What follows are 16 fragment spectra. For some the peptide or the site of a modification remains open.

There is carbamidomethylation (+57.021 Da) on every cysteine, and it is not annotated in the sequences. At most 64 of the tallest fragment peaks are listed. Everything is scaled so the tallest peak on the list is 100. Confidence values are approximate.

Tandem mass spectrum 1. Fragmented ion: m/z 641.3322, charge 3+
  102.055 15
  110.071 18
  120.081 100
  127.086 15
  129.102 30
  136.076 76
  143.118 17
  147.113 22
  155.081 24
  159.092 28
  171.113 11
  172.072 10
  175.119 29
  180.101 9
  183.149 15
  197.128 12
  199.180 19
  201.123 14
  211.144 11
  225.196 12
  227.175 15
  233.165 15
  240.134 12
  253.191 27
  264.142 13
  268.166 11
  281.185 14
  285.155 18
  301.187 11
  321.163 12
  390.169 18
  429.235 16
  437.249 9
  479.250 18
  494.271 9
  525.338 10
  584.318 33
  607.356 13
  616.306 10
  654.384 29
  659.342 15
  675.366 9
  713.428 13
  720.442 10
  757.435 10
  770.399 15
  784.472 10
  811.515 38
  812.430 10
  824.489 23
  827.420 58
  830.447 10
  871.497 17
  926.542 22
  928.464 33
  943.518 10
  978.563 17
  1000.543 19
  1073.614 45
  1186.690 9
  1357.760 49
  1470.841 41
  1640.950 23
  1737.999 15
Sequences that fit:
1. IM[Oxidation]ELVGLGYTGWFVYR via the M+2 peak (99%)
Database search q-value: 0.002
Annotated peaks: {"120.081": "immonium F", "136.076": "immonium Y", "827.420": "y6", "928.464": "y7", "584.318": "y4", "175.119": "y1", "159.092": "immonium W", "390.169": "b3", "102.055": "immonium E", "770.399": "y5", "659.342": "b6", "197.128": "b2-CH4SO", "437.249": "y3"}

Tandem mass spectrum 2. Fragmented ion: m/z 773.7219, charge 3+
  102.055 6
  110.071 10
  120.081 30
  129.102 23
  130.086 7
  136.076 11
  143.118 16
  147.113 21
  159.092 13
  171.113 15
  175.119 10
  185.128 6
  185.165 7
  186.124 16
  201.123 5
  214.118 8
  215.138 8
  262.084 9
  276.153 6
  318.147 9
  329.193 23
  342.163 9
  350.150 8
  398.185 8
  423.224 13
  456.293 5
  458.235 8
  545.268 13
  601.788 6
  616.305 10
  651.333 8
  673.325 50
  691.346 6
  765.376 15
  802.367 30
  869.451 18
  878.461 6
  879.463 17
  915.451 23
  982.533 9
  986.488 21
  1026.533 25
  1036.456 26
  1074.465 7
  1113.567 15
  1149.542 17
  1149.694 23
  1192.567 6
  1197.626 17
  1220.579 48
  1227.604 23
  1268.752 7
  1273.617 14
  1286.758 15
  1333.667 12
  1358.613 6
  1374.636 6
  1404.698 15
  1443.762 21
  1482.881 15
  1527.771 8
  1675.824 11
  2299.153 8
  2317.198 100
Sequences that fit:
1. K[Methyl]NMTSISEELSVALEGASEPGR (15%)
2. KNMTSISE[Methyl]ELSVALEGASEPGR (10%)
3. KNMTSISEE[Methyl]LSVALEGASEPGR (10%)
Annotated peaks (first sequence): {"673.325": "y7", "120.081": "b2-H2O^2", "802.367": "y8", "329.193": "y3", "915.451": "y9", "986.488": "y10", "1404.698": "b13", "545.268": "y5", "1333.667": "b12", "616.305": "y6", "175.119": "y1", "458.235": "y4", "102.055": "immonium E"}

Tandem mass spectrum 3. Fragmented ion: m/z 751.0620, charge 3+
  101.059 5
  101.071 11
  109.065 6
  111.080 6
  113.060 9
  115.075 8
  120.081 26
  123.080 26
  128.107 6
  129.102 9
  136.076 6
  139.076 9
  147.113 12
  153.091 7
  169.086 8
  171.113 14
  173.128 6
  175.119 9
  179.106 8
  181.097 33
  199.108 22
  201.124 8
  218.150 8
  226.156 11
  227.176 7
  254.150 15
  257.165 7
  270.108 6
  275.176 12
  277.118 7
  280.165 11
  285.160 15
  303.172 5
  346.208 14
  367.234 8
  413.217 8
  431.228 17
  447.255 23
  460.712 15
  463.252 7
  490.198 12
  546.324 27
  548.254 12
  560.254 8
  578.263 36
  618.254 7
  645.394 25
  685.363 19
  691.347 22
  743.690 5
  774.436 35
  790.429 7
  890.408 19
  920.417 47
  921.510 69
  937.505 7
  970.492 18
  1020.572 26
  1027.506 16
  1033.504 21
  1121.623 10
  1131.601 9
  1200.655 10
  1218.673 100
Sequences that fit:
1. [Acetyl]-LFQM[Oxidation]INDLPTVFEVVTGAAK (80%)
Annotated peaks: {"1218.673": "y12", "921.510": "y9", "920.417": "b7", "578.263": "b4", "774.436": "y8", "181.097": "PT-H2O internal", "546.324": "y6", "120.081": "immonium F", "1020.572": "y10", "645.394": "y7", "447.255": "y5", "199.108": "PT internal", "691.347": "b5", "1033.504": "b8", "431.228": "b3", "285.160": "b2-H2O", "346.208": "y4", "171.113": "PT-CO internal", "275.176": "a2", "490.198": "M[Oxidation]IND internal", "147.113": "y1", "101.071": "immonium Q", "1200.655": "y12-H2O", "1121.623": "y11", "129.102": "y1-H2O", "218.150": "y2", "201.124": "y2-NH3", "413.217": "b3-H2O", "560.254": "b4-H2O", "277.118": "FE internal", "128.107": "a1", "303.172": "b2"}

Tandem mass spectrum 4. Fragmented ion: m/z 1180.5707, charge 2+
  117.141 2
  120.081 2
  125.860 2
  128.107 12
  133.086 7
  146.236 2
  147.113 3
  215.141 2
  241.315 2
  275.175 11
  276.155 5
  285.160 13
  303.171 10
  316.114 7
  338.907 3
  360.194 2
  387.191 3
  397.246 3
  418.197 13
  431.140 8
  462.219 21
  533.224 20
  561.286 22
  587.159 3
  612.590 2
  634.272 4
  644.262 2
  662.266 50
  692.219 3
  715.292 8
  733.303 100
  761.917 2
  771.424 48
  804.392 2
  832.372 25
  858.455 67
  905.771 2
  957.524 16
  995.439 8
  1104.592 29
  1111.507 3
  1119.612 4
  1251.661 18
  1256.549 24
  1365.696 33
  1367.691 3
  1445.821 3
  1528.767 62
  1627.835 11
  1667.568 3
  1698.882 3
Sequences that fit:
1. [Acetyl]-IFDDEAVYNFFVSPIVGEEK (90%)
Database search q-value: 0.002
Annotated peaks: {"733.303": "b6", "858.455": "y8", "1528.767": "y13", "662.266": "b5", "771.424": "y7", "1365.696": "y12", "1104.592": "y10", "832.372": "b7", "1256.549": "b10", "561.286": "y5", "462.219": "y4", "533.224": "b4", "1251.661": "y11", "957.524": "y9", "418.197": "b3", "285.160": "b2-H2O", "128.107": "a1", "275.175": "a2", "1627.835": "y14", "303.171": "b2", "431.140": "DDEA internal", "995.439": "b8", "715.292": "b6-H2O", "316.114": "DEA internal", "276.155": "y2", "634.272": "a5", "387.191": "y3-H2O", "147.113": "y1", "397.246": "VSPI internal", "1698.882": "y15", "120.081": "immonium F", "644.262": "b5-H2O"}

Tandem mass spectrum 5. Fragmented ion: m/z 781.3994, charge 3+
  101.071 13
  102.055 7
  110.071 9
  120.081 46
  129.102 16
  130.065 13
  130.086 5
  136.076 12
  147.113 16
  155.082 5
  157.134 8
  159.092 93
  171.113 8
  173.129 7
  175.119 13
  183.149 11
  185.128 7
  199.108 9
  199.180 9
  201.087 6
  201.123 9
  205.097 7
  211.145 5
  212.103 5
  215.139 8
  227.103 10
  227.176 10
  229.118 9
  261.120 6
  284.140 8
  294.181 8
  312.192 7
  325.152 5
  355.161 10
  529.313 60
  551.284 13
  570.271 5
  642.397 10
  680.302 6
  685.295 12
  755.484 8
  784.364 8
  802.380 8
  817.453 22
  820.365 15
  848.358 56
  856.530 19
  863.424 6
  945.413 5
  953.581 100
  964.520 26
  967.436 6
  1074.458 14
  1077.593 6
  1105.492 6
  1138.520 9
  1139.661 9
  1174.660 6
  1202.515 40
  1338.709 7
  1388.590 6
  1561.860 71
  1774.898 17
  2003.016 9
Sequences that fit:
1. TM[Oxidation]IHADYPEQWPTLLPWVK via the M+1 peak (85%)
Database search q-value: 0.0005
Annotated peaks: {"953.581": "y8", "159.092": "immonium W", "529.313": "y4", "848.358": "b7", "1202.515": "b10", "856.530": "y7", "129.102": "y1-H2O", "147.113": "y1", "820.365": "a7", "1074.458": "b9", "101.071": "immonium Q", "136.076": "immonium Y", "685.295": "b6", "183.149": "LP-CO internal", "355.161": "PEQ internal", "227.103": "PE internal", "227.176": "LL internal", "642.397": "y5", "199.180": "LL-CO internal", "110.071": "immonium H", "1139.661": "y9", "199.108": "PT internal", "1138.520": "b10-CH4SO", "171.113": "PT-CO internal", "215.139": "TL internal", "284.140": "WP internal", "755.484": "y6", "784.364": "b7-CH4SO", "294.181": "PTL-H2O internal", "102.055": "immonium E", "312.192": "PTL internal", "1388.590": "b11", "211.145": "LP internal", "130.086": "y1-NH3", "945.413": "b8", "570.271": "b5"}

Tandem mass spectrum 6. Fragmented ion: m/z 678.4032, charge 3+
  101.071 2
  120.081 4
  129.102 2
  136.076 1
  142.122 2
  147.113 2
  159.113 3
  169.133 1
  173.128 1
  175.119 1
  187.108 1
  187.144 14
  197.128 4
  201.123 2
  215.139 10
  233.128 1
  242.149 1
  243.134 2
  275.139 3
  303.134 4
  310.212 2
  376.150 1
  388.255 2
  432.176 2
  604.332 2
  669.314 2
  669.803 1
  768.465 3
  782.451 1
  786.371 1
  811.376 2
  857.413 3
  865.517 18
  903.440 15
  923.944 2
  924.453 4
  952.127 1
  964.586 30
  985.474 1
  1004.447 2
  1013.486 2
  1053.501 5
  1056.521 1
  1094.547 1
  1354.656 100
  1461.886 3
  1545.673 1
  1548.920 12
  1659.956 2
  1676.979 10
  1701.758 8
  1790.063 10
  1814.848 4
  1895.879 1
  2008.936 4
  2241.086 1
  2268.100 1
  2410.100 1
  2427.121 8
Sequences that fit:
1. ELLQSSLRPILVNLAHTK via the M+1 peak (90%)
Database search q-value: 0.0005
Annotated peaks: {"1548.920": "y14", "215.139": "a2", "1676.979": "y15", "1790.063": "y16", "1461.886": "y13", "243.134": "b2", "129.102": "y1-H2O", "147.113": "y1", "101.071": "immonium Q", "1659.956": "y15-NH3", "782.451": "y7"}

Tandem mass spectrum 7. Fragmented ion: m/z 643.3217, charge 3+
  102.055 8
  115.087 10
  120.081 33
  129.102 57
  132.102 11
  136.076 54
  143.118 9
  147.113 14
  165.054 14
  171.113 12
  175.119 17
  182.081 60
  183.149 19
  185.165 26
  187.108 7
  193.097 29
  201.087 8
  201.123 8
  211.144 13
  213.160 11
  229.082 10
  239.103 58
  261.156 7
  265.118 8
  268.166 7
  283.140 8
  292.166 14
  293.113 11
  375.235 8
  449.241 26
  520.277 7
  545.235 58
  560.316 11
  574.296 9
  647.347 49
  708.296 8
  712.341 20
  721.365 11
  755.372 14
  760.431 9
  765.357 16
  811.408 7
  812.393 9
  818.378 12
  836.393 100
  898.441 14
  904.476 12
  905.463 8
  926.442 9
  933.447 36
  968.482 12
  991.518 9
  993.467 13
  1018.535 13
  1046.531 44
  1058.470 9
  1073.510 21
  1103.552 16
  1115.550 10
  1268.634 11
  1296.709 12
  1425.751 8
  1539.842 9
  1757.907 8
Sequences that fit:
1. YELCVLSASGSISNASLR via the M+1 peak (90%)
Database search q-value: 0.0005
Annotated peaks: {"136.076": "immonium Y", "647.347": "y6", "175.119": "y1", "904.476": "y9", "560.316": "y5", "293.113": "b2", "991.518": "y10", "760.431": "y7", "265.118": "a2", "102.055": "immonium E", "375.235": "y3"}

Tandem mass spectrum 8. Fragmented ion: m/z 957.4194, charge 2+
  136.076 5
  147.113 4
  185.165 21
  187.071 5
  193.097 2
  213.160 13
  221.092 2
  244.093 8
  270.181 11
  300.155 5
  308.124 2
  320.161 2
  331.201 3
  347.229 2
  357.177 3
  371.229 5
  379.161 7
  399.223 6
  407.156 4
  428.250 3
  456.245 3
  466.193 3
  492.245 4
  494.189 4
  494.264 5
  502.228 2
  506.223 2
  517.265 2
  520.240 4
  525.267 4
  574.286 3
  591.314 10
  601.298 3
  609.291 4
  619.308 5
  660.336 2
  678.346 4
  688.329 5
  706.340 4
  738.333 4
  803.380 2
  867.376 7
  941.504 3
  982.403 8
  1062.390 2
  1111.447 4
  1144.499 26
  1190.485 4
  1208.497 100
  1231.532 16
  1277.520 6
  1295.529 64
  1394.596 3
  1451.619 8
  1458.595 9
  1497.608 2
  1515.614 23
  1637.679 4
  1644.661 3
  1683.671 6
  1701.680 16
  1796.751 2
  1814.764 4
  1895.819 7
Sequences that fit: no reliable match

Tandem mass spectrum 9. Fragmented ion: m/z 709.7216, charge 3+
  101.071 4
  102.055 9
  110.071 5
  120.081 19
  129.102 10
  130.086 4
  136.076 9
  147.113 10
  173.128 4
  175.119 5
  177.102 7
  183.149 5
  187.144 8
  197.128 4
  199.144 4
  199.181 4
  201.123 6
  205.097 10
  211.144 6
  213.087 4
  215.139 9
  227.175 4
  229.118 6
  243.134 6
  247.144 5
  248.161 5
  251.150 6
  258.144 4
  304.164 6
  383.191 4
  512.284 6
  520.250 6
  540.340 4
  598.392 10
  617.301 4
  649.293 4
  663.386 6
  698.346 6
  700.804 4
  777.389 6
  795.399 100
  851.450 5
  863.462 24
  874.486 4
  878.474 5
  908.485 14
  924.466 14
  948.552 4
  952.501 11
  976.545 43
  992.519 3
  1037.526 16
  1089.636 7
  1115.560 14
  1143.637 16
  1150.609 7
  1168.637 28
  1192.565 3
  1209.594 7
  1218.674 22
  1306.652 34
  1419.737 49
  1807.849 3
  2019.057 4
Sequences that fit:
1. VEIAHIAELIELPADHVEK via the M+1 peak (99%)
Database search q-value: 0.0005
Annotated peaks: {"795.399": "y7", "976.545": "b9", "863.462": "b8", "1218.674": "b11", "1037.526": "y9", "908.485": "y8", "129.102": "y1-H2O", "147.113": "y1", "102.055": "immonium E", "215.139": "EI-CO internal", "1089.636": "b10", "1150.609": "y10", "243.134": "EI internal", "777.389": "y7-H2O", "663.386": "b6", "201.123": "a2", "211.144": "LP internal", "251.150": "HI internal", "698.346": "y6", "520.250": "PADHV internal", "229.118": "b2", "512.284": "y4", "110.071": "immonium H", "183.149": "LP-CO internal", "649.293": "PADHVE internal", "227.175": "LI internal", "130.086": "y1-NH3", "199.181": "LI-CO internal", "258.144": "y2-H2O", "948.552": "a9"}

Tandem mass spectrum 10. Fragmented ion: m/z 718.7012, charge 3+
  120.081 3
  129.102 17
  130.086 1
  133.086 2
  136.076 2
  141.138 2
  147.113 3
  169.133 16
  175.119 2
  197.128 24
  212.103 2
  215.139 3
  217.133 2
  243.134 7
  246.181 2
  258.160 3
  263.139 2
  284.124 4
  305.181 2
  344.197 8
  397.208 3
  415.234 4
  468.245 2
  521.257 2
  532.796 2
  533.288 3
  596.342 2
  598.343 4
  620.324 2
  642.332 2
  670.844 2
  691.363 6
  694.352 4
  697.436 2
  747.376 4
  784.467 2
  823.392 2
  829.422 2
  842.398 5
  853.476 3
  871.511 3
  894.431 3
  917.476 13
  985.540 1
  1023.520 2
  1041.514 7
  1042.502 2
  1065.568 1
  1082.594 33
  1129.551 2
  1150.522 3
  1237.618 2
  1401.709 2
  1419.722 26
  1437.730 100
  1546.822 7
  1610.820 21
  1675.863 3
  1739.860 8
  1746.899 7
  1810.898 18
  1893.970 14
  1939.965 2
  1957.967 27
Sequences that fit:
1. [Delta:H(2)C(2)]-VAFAEPLRDPDPEVM[Oxidation]AQVK (35%)
Annotated peaks: {"1957.967": "y17", "197.128": "b2", "1610.820": "y14", "1810.898": "y16", "129.102": "y1-H2O", "169.133": "a2", "1893.970": "y17-CH4SO", "917.476": "y8", "344.197": "b3", "1739.860": "y15", "1546.822": "y14-CH4SO", "1746.899": "y16-CH4SO", "415.234": "b4", "694.352": "PLRDPD internal", "147.113": "y1", "120.081": "immonium F", "853.476": "y8-CH4SO", "1675.863": "y15-CH4SO", "1237.618": "b11", "1939.965": "y17-H2O", "1129.551": "y10", "246.181": "y2", "130.086": "y1-NH3"}

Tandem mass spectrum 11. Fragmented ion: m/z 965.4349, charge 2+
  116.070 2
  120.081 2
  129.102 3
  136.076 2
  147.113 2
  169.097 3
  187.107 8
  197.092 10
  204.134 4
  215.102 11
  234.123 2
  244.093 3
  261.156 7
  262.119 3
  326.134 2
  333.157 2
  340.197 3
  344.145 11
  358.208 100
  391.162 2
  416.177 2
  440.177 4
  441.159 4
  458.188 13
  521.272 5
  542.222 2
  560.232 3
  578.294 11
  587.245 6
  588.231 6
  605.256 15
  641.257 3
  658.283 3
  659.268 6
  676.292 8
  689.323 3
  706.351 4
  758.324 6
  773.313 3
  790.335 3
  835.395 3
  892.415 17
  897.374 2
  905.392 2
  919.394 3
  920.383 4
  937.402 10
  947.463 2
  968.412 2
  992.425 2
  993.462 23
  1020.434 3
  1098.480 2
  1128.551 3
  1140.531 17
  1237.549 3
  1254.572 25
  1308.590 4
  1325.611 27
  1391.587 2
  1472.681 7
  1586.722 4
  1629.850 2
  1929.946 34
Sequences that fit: none found

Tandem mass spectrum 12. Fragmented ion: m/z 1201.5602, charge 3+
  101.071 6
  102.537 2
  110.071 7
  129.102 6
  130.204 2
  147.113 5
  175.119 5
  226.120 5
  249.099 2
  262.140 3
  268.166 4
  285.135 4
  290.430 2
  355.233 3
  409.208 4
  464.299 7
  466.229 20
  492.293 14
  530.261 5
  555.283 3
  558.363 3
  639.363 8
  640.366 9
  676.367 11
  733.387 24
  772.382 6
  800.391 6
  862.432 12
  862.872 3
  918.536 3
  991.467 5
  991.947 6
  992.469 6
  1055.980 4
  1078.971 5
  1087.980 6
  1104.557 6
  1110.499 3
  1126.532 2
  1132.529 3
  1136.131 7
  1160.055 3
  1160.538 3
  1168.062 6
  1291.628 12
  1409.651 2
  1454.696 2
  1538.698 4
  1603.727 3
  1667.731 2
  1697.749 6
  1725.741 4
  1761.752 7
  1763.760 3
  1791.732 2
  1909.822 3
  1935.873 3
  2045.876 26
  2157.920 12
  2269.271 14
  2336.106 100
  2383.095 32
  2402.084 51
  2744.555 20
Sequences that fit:
1. NVPYDM[Oxidation]QAERILQHFCMYGEIEEGPLGFDK (75%)
2. NVPYDMQAERILQHFCM[Oxidation]YGEIEEGPLGFDK (15%)
Annotated peaks (first sequence): {"2383.095": "y20", "733.387": "y7", "466.229": "y4", "492.293": "ILQH internal", "862.432": "y8", "676.367": "y6", "110.071": "immonium H", "129.102": "y1-H2O", "101.071": "immonium Q", "1104.557": "y10", "147.113": "y1", "530.261": "PLGFD internal", "1078.971": "y18^2", "991.467": "y9", "268.166": "GPL internal", "409.208": "y3", "262.140": "y2", "355.233": "ILQ internal"}

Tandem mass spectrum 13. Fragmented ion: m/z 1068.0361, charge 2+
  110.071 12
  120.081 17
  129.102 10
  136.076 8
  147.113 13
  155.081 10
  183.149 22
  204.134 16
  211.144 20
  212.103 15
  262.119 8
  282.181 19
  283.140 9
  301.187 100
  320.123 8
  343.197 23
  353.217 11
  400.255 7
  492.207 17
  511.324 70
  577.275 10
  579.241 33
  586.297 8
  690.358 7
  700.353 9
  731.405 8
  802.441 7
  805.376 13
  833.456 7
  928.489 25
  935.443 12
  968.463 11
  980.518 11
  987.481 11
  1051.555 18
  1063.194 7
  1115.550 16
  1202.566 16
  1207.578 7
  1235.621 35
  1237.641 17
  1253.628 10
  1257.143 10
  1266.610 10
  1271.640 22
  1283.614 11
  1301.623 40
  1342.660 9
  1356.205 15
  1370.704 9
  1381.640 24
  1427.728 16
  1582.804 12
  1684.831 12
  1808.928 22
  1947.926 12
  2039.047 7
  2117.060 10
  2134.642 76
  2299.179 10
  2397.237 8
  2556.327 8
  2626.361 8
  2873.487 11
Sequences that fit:
1. SYSLPPNEVGYPGGIFNPLN (60%)
2. PNAEVHSRRVCHNIWMK via the M+1 peak (10%)
Annotated peaks (first sequence): {"928.489": "y9", "343.197": "y3", "120.081": "immonium F", "1684.831": "y16", "987.481": "b9", "320.123": "b3-H2O", "136.076": "immonium Y"}

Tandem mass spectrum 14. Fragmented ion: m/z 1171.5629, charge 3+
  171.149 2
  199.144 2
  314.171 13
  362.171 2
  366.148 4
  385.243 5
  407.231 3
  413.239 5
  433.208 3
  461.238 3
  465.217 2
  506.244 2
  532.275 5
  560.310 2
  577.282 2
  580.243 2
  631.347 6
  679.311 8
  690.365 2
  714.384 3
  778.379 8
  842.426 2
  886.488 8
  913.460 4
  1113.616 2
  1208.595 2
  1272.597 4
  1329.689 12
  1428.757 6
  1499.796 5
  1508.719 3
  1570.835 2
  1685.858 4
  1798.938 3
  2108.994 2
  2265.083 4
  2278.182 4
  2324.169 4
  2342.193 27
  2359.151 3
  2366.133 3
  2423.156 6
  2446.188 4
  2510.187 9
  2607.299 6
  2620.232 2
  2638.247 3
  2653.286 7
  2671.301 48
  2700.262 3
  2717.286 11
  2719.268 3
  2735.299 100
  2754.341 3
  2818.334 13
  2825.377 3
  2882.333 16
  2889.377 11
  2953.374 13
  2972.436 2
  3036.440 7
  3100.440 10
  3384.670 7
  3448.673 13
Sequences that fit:
1. VVDVFAM[Oxidation]PQSGTGVSVEAVDHVFQTNM[Dioxidation]LDMLK (20%)
2. VVDVFAM[Oxidation]PQSGTGVSVEAVDHVFQTNMLDM[Dioxidation]LK (20%)
Annotated peaks (first sequence): {"2735.299": "y25", "2882.333": "y26", "2953.374": "y27", "314.171": "b3", "2818.334": "y26-CH4SO", "2889.377": "y27-CH4SO", "2717.286": "y25-H2O", "3100.440": "y28", "2510.187": "y23", "778.379": "b7", "3036.440": "y28-CH4SO", "2423.156": "y22", "631.347": "b6", "413.239": "b4", "385.243": "a4", "1272.597": "y10", "366.148": "FAM[Oxidation] internal", "2265.083": "y20", "433.208": "DVFA internal", "461.238": "VDVF internal", "714.384": "b7-CH4SO", "2638.247": "y24", "2366.133": "y21", "1508.719": "y12", "199.144": "b2", "560.310": "b5", "465.217": "VFAM[Oxidation] internal", "171.149": "a2", "2620.232": "y24-H2O", "362.171": "DVF internal", "2108.994": "y18"}

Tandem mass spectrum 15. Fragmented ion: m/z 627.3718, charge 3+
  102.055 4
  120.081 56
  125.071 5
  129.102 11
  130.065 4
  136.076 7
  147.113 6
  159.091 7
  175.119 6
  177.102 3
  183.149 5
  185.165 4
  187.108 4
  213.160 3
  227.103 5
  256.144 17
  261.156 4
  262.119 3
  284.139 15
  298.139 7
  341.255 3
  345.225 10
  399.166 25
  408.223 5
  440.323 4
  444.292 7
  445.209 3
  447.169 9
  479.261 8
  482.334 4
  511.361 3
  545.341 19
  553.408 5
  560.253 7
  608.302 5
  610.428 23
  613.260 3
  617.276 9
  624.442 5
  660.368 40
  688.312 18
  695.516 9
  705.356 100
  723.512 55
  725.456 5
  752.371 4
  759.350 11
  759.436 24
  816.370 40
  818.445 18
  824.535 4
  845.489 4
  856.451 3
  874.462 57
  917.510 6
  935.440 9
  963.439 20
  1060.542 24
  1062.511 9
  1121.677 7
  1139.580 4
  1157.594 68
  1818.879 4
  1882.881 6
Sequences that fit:
1. KLVVLGIPWDVDTVGLR (75%)
Annotated peaks: {"1157.594": "y10", "874.462": "y8", "723.512": "b7", "660.368": "y6", "399.166": "PWD internal", "759.436": "y7", "1060.542": "y9", "610.428": "b6", "545.341": "y5", "256.144": "PW-CO internal", "284.139": "PW internal", "345.225": "y3", "695.516": "a7", "444.292": "y4", "1121.677": "b10", "159.091": "immonium W", "175.119": "y1", "553.408": "b5", "1139.580": "y10-H2O", "440.323": "b4", "185.165": "LV-CO internal", "213.160": "LV internal", "856.451": "y8-H2O", "613.260": "PWDVD internal", "341.255": "b3"}

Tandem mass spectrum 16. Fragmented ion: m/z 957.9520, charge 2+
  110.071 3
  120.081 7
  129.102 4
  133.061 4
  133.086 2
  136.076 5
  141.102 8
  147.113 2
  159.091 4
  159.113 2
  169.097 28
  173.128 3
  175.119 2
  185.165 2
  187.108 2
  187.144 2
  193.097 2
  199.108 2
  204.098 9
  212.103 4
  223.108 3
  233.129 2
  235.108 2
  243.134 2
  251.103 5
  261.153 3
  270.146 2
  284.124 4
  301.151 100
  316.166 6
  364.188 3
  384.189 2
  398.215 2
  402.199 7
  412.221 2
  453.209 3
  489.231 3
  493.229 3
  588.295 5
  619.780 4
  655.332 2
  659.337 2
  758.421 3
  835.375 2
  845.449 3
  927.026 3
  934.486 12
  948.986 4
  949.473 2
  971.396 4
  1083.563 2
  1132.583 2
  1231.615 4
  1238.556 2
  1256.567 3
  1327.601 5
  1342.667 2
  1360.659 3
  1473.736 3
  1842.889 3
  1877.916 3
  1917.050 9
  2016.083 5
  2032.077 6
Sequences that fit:
1. TVVESSSMKCFAETPNK (55%)
Annotated peaks: {"120.081": "immonium F", "1327.601": "b12", "588.295": "y5", "129.102": "y1-H2O", "619.780": "b11-H2O^2", "261.153": "y2", "173.128": "a2", "1256.567": "b11", "147.113": "y1", "659.337": "y6", "1238.556": "b11-H2O", "949.473": "b9"}

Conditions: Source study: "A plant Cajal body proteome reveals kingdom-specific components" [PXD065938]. The sample was sourced from Nicotiana benthamiana. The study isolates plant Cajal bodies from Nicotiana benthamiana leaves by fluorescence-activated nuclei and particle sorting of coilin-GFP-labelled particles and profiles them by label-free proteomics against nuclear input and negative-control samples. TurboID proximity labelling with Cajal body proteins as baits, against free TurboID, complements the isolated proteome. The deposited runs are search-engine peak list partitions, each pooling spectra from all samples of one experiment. The digest was prepared with trypsin. Multiply charged fragments may be listed at their singly charged m/z, since the data were charge-deconvoluted.